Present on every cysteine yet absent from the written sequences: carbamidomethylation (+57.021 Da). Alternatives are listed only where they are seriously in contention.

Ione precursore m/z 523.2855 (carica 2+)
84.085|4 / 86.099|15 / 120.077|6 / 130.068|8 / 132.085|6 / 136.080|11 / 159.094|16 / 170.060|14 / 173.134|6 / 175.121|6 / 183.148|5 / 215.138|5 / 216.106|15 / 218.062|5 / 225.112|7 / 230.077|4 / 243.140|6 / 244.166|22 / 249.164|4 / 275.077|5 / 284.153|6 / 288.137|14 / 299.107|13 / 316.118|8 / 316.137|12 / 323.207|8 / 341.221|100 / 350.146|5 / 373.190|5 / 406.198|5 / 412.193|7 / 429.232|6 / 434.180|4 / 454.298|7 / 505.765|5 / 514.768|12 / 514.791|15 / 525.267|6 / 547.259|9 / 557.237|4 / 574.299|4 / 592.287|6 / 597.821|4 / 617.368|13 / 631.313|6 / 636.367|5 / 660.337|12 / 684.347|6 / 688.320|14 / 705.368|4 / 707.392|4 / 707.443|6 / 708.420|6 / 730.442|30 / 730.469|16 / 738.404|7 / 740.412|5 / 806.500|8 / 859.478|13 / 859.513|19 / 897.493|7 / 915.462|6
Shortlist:
1. WELYIPPK [90%]
Elemental formula: C53H76N10O12 | Mass error: -7.6 ppm | Matched intensity: 42% | From protein: 1,4-alpha-glucan-branching enzyme (GBE1, Q04446) | Position in protein: 122-129 | Neutral mass: 1044.556 Da | Order not shown by the fragments: P7-K8
Explained peaks: 86.099 imm. L/I, 159.094 imm. W, 244.166 y2, 288.137 a2, 323.207 y3-H2O, 341.221 y3, 406.198 int. ELY, 454.298 y4, 514.768 parent-NH3 2+, 592.287 b4, 617.368 y5, 705.368 b5, 730.442 y6, 859.478 y7

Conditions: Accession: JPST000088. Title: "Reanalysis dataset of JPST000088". Source organism: Homo sapiens. Raw data were re-searched with three search engines and a combined score under target-decoy FDR control. Runs are repeated analyses of the same fibroblast line, with no experimental groups. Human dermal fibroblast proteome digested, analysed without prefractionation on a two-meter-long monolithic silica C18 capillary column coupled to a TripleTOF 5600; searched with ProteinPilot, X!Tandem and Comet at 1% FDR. The proteins had been digested by trypsin. Tandem mass spectra were obtained on TripleTOF 5600.